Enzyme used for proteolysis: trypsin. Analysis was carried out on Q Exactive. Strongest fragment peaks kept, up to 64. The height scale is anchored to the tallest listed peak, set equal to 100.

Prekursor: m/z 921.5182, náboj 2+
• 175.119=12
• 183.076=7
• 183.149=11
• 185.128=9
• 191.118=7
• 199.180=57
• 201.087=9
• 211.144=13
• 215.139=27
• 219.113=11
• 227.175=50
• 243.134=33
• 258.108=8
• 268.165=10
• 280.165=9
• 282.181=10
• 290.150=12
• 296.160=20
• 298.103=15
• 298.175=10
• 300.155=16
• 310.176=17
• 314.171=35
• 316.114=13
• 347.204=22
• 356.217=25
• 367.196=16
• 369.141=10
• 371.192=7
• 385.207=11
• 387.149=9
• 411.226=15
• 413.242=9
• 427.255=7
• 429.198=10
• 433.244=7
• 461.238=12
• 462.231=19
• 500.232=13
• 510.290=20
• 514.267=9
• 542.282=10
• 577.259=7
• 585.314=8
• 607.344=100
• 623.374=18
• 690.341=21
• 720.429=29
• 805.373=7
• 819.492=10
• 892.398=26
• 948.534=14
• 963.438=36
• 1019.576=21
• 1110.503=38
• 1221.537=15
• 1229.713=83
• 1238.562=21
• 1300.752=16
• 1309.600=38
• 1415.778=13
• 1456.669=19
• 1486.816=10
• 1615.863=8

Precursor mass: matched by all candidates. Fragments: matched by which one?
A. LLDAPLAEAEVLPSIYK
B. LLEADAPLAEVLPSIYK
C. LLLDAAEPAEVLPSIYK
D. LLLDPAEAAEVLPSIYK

Answer B: LLEADAPLAEVLPSIYK.

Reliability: 99%
Peak annotations: internal EA-H2O at 183.076 | internal PL-CO at 183.149 | internal LA at 185.128 | a2+ at 199.180 | internal EA at 201.087 | internal PL at 211.144 | b2+ at 227.175 | internal ADA at 258.108 | internal LPS-H2O at 280.165 | internal APL at 282.181 | internal EAD-H2O at 298.103 | internal LPS at 298.175 | internal AEV at 300.155 | y2+ at 310.176 | internal EAD at 316.114 | b3+ at 356.217 | internal EADA at 387.149 | internal PLAE at 411.226 | internal LAEV at 413.242 | b4+ at 427.255 | internal LEAD at 429.198 | internal PSIY at 461.238 | y4+ at 510.290 | b5+ at 542.282 | y5+ at 607.344 | internal PLAEVL at 623.374 | y6+ at 720.429 | y7+ at 819.492 | y8+ at 948.534 | y9+ at 1019.576 | y11+ at 1229.713 | y12+ at 1300.752 | y13+ at 1415.778 | y14+ at 1486.816 | y15+ at 1615.863
Looks chimeric with: ELAAFAQFASDLDDATR (2+), giving y1+ at 175.119 | b2+ at 243.134 | b3+ at 314.171 | y3+ at 347.204 | b4+ at 385.207 | y4+ at 462.231 | y5+ at 577.259 | y6+ at 690.341 | y7+ at 805.373 | y8+ at 892.398 | y9+ at 963.438 | y10+ at 1110.503 | y11+ at 1238.562 | y12+ at 1309.600 | y13+ at 1456.669